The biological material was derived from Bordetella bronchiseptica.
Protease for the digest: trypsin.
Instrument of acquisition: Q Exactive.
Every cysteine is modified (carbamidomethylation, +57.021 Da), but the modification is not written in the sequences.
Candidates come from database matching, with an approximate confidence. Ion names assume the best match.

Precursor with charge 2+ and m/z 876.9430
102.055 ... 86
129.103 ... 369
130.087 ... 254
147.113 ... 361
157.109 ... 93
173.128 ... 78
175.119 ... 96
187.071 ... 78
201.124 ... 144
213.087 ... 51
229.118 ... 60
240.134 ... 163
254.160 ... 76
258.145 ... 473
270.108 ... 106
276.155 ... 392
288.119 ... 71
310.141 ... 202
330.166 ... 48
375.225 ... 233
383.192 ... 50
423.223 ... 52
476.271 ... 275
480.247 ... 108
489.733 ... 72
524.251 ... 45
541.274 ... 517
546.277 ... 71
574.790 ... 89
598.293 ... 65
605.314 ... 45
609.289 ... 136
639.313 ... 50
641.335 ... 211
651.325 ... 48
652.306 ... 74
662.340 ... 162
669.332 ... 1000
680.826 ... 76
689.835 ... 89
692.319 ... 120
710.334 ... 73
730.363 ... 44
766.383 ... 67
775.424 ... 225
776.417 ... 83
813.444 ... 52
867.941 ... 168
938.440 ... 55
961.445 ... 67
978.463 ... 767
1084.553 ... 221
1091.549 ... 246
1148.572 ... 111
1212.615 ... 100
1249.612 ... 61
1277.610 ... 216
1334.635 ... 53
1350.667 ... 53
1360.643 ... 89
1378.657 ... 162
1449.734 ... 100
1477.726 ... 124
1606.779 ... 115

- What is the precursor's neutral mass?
  Neutral mass: 1751.871 Da; formula: (m/z − 1.00728) × 2.

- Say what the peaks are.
  y1 +K at 147.113 | y2 +E at 276.155 | y3 +V at 375.225 | y4 +T at 476.271 | y5 +E at 605.314 | y6 +G at 662.340 | y7 +L at 775.424 | y10 +PPD at 1084.553 | y12 +GA at 1212.615 | b2 +RP at 254.160 | b5 +TAD at 541.274 | b6 +G at 598.293 | b7 +A at 669.332 | b8 +P at 766.383 | b10 +PD at 978.463 | b10^2 at 489.733 | b11 +L at 1091.549 | b11^2 at 546.277 | b12 +G at 1148.572 | b12^2 at 574.790 | b13 +E at 1277.610 | b13^2 at 639.313 | b14 +T at 1378.657 | b14^2 at 689.835 | b15 +V at 1477.726 | b16 +E at 1606.779 | y1-H2O at 129.103 | y1-NH3 at 130.087 | y2-H2O at 258.145 | b5-NH3 at 524.251 | b7-H2O at 651.325 | b7-NH3 at 652.306 | b9-H2O^2 at 423.223 | b10-NH3 at 961.445 | b14-H2O at 1360.643 | b14-H2O^2 at 680.826 | b15-H2O^2 at 730.363 | a7 at 641.335 | a13 at 1249.612 | a14 at 1350.667 | a15 at 1449.734 | prec-H2O^2 at 867.941 | internal-TV-CO at 173.128 | internal-AD at 187.071 | internal-TV at 201.124 | internal-PD at 213.087 | internal-DL at 229.118 | internal-TAD-H2O at 270.108 | internal-TAD at 288.119 | internal-PPD at 310.141 | internal-ETV at 330.166 | internal-PDLG at 383.192 | internal-PPDLG at 480.247 | internal-PPDLGE at 609.289 | imm. E at 102.055

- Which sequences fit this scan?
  {"RPTADGAPPDLGETVEK": "99%"}

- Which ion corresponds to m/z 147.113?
  m/z 147.113 is assigned as y1, that is, the last residue (K), charge 1+.

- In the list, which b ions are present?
  b2, b5, b6, b7, b8, b10, b11, b12, b13, b14, b15 and b16.